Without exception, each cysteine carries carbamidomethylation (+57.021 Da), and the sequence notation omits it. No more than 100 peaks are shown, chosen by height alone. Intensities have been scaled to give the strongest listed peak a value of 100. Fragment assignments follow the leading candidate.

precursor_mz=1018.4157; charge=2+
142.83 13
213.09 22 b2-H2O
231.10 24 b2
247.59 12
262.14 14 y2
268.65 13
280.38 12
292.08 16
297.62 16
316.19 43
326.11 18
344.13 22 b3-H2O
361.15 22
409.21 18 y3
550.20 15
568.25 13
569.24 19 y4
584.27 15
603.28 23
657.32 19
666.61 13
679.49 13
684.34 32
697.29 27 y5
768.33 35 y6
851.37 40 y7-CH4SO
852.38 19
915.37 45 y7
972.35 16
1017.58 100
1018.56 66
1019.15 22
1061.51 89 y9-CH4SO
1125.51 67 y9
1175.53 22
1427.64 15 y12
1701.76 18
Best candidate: ETMCSSTNPIM[Oxidation]AQCFDK, 99%
Mods: oxidation on M11 | Cleavages seen: 9 of 16 | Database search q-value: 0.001 | Organism: Rattus norvegicus | Observed mass: 2034.817 Da | Order not shown by the fragments: E1-T2, M3-S5, S6-N8, P9-I10, D16-K17

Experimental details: The origin of the sample is Rattus norvegicus. The sample: material: bone marrow mesenchymal stem cells (lysate); pull-down: anti-IPO7 antibody; extract: immunoprecipitate. Digested with trypsin. Spectrometer: Q Exactive. These are deconvoluted peaks, so an ion of higher charge, the precursor included, can appear at its 1+ m/z.